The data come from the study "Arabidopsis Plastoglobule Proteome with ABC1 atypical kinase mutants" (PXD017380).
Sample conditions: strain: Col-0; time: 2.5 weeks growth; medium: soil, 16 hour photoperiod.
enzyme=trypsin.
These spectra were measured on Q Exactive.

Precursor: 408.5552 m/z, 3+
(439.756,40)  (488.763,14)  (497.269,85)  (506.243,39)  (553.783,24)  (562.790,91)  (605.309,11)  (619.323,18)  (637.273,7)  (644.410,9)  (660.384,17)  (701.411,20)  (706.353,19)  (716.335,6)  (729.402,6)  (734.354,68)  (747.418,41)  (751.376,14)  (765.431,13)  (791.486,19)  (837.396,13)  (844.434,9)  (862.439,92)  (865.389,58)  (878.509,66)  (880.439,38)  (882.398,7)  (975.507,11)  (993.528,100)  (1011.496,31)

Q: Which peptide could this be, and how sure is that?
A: VMDSFRVEKI (prob. 99%)

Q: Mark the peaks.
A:
mz,ion
644.41,y5
791.49,y6
878.51,y7
439.76,y7++
993.53,y8
497.27,y8++
562.79,y9++
975.51,y8-H2O
488.76,y8-NH3++
553.78,y9-H2O++

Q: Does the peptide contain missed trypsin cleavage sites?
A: Missed cleavage count: 2; located after R6 and K9.